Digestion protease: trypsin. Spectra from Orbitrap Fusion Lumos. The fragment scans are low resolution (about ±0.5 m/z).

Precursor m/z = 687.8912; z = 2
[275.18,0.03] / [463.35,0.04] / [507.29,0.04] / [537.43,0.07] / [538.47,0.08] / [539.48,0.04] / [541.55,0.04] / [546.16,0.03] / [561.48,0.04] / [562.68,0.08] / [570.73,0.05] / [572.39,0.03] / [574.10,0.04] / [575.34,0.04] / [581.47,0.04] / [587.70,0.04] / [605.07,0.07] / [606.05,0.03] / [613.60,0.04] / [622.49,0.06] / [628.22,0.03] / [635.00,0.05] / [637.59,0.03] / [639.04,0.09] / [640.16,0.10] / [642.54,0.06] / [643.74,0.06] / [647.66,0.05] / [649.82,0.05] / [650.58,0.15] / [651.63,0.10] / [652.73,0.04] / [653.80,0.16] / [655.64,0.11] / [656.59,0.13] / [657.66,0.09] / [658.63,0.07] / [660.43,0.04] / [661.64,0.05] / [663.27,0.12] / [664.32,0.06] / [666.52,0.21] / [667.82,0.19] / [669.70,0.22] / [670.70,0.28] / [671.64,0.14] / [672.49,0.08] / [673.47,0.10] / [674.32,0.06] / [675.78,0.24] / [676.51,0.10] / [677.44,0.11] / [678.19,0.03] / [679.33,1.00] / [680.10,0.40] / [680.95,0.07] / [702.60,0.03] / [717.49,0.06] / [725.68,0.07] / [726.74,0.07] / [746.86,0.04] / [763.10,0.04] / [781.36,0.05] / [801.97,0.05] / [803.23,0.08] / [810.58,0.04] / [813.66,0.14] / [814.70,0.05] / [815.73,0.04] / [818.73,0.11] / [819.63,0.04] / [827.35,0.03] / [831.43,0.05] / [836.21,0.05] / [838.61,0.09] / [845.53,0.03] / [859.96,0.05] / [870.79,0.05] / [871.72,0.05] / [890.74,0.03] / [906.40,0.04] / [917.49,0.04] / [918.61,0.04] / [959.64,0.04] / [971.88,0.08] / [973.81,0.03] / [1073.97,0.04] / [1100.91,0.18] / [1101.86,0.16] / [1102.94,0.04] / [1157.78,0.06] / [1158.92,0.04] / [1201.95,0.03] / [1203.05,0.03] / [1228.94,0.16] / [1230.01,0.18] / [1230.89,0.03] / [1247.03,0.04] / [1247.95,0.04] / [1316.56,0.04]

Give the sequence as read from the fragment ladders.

Given a precursor m/z of 687.8912 and a charge of 2+, the neutral mass equals 1373.768 Da.

b series, reading in from the N-terminus, initial value a proton (1.007):
b(n) 537.43: +536.42 = a stretch of undetermined residues
b(n) 650.58: +113.15 = L/I
b(n) 813.66: +163.08 = Y
b(n) 870.79: +57.13 = G
b(n) 971.88: +101.09 = T
b(n) 1100.91: +129.03 = E
b(n) 1157.78: +56.87 = G
b(n) 1228.94: +71.16 = A
From the last b ion to the whole peptide (MH+, less water): 127.82 = K/Q

From these steps alone: [536.42]LYGTEGA(K/Q). I and L are not distinguished.

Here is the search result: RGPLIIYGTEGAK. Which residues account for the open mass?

536.42 Da is RGPLI, whose residues add up to 536.343.
Whole peptide: calculated 1373.767 Da, measured 1373.768.

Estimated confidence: 0.99
Peak annotations: b(5) = 537.43, y(6) = 562.68, b(6) = 650.58, prec-H2O²⁺ = 679.33, b(7) = 813.66, b(7) M+1 = 814.70, y(8) = 838.61, b(8) = 870.79, b(9) = 971.88, b(10) = 1100.91, b(11) = 1157.78, b(11) M+1 = 1158.92, b(12) = 1228.94